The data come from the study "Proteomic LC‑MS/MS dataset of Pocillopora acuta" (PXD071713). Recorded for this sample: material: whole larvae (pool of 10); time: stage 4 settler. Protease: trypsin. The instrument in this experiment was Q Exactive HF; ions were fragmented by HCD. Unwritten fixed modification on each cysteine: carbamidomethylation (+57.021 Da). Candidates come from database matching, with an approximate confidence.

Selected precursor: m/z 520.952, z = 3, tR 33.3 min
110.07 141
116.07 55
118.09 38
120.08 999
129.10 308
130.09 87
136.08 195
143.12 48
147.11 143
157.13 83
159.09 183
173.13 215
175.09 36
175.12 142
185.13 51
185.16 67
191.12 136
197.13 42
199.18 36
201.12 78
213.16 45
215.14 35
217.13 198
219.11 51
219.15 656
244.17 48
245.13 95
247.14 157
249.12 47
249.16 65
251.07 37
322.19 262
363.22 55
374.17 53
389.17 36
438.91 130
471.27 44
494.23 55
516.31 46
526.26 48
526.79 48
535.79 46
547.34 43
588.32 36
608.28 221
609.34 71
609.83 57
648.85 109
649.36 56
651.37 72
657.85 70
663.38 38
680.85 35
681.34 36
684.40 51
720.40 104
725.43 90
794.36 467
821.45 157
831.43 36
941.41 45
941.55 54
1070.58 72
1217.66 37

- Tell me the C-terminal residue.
  It is lysine (K).

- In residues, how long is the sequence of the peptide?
  It has 14 residues.

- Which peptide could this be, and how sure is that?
    FVPFESGIHTISVK - 0.99

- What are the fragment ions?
  y1 147.11; y5 547.34; y6 684.40; y9 941.55; y9^2 471.27; y10 1070.58; y10^2 535.79; y11 1217.66; y12^2 657.85; y12^3 438.91; b2 247.14; y1-H2O 129.10; y1-NH3 130.09; y4-NH3^2 215.14; y10-H2O^2 526.79; y12-H2O^2 648.85; a2 219.15; int. PFE 374.17; imm(H) 110.07; imm(F) 120.08
Likely co-fragmented peptide: AFTGFIVER, 2+, precursor 520.28. Ions: y1 175.12; b2 219.11; y4 516.31; y5 663.38; y6 720.40; y7 821.45